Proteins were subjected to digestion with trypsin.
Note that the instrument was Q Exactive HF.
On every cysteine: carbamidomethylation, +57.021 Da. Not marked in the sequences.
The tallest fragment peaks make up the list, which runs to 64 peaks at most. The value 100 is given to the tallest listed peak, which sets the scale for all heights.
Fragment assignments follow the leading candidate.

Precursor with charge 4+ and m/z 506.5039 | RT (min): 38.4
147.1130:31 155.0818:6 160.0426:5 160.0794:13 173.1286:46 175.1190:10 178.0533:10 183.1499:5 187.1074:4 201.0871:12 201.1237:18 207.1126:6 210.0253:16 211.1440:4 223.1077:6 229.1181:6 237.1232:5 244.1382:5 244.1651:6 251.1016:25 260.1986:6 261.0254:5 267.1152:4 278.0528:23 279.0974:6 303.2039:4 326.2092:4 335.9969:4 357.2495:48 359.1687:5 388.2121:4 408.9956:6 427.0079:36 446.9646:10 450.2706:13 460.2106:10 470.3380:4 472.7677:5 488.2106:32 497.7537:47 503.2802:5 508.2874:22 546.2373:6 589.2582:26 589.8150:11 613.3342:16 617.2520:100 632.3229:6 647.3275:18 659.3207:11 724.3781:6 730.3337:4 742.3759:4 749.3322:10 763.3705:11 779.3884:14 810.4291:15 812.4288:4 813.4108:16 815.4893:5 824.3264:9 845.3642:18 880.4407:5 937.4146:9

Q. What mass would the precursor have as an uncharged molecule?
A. (m/z − 1.00728) × 4 = 2021.986 Da.

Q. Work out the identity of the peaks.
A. {"147.1130": "y1", "260.1986": "y2", "357.2495": "y3", "470.3380": "y4", "815.4893": "y7", "472.7677": "y8^2", "508.2874": "y9^2", "589.8150": "y10^2", "647.3275": "y11^2", "244.1382": "b2", "359.1687": "b3", "488.2106": "b4", "617.2520": "b5", "730.3337": "b6", "845.3642": "b7", "589.2582": "a5", "388.2121": "internal HHI"}

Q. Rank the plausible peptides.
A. SRDEEIDYAEAHHIPLK (99%)

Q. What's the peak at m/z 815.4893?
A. Assignment for m/z 815.4893: y7, i.e. the last 7 residues (AHHIPLK), charge 1+.

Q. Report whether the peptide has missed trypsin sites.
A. Total missed: 1 (after R2).

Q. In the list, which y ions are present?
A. y1, y2, y3, y4, y7, y8, y9, y10 and y11.